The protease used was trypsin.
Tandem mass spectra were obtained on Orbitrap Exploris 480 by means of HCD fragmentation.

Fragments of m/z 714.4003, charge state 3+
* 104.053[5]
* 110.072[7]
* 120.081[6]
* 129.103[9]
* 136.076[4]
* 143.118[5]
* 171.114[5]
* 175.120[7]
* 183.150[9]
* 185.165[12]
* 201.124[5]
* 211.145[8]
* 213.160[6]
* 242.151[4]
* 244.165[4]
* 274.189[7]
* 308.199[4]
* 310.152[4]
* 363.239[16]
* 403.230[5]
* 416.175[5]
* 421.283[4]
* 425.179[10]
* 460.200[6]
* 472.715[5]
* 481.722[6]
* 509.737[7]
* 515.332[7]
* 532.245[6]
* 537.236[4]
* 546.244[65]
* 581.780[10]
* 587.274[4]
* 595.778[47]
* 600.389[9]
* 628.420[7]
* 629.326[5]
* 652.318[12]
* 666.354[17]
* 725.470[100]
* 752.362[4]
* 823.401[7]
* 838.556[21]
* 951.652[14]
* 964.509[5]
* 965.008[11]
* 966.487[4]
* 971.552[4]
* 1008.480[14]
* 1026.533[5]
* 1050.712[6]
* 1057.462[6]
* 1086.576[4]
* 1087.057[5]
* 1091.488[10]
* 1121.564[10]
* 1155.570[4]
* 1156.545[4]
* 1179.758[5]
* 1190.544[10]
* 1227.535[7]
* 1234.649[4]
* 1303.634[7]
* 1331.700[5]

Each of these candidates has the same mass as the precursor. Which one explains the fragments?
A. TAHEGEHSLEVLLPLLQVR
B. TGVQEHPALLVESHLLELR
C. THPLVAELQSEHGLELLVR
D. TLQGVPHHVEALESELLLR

Answer: A

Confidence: confident, 99%
Identified fragments: y1 +R (175.12), y2 +V (274.19), y4 +LQ (515.33), y5 +L (628.42), y6 +P (725.47), y6++ (363.24), y7 +L (838.56), y9 +VL (1050.71), y10 +E (1179.76), b3 +TAH (310.15), b8++ (425.18), b9++ +L (481.72), b10 +E (1091.49), b10++ (546.24), b11 +V (1190.54), b11++ (595.78), b12 +L (1303.63), b12++ (652.32), b8-H2O++ (416.18), b9-H2O++ (472.72), b10-H2O++ (537.24), internal LP-CO (183.15), internal VL-CO (185.17), internal SL (201.12), internal LP (211.15), internal VL (213.16), internal LQ (242.15), imm. H (110.07)